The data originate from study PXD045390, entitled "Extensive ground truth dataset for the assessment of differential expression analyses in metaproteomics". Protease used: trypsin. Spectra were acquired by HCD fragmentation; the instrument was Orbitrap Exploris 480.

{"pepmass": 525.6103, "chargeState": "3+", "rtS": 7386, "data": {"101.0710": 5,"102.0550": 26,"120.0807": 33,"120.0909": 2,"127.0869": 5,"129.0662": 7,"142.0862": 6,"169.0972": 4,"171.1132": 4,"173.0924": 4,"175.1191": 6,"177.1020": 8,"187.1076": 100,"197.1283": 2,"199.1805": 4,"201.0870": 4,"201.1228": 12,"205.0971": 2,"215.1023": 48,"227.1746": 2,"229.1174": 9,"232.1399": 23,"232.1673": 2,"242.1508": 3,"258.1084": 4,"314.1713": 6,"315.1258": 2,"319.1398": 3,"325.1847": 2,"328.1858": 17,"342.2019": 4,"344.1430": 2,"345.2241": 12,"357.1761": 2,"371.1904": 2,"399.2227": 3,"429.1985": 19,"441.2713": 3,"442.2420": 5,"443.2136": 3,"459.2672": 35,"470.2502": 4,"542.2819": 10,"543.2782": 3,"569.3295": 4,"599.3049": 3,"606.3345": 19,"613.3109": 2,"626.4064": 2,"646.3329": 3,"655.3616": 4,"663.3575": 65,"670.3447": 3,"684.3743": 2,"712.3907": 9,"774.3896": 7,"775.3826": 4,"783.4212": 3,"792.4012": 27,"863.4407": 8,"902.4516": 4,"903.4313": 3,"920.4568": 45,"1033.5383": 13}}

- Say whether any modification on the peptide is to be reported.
  None to report.

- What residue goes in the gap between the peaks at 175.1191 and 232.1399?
  The interval measures 57.0208 and matches glycine (G), residue mass 57.0215.

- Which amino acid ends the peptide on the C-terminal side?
  It is arginine (R).

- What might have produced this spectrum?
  {"DVVDILGAEGFNIGR": "99%"}

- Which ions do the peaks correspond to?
  * 175.1191 = y1+
* 232.1399 = y2+
* 345.2241 = y3+
* 459.2672 = y4+
* 606.3345 = y5+
* 663.3575 = y6+
* 792.4012 = y7+
* 863.4407 = y8+
* 920.4568 = y9+
* 1033.5383 = y10+
* 215.1023 = b2+
* 314.1713 = b3+
* 429.1985 = b4+
* 542.2819 = b5+
* 655.3616 = b6+
* 712.3907 = b7+
* 783.4212 = b8+
* 442.2420 = y4-NH3+
* 646.3329 = y6-NH3+
* 774.3896 = y7-H2O+
* 902.4516 = y9-H2O+
* 903.4313 = y9-NH3+
* 187.1076 = a2+
* 101.0710 = GA-CO internal
* 129.0662 = GA internal
* 171.1132 = LG internal
* 173.0924 = AE-CO internal
* 177.1020 = GF-CO internal
* 199.1805 = IL-CO internal
* 201.0870 = AE internal
* 201.1228 = DI-CO internal
* 205.0971 = GF internal
* 227.1746 = IL internal
* 229.1174 = DI internal
* 242.1508 = LGA internal
* 258.1084 = GAE internal
* 319.1398 = GFN internal
* 328.1858 = VDI internal
* 342.2019 = DIL internal
* 371.1904 = LGAE internal
* 399.2227 = DILG internal
* 441.2713 = VDIL internal
* 102.0550 = imm E
* 120.0807 = imm F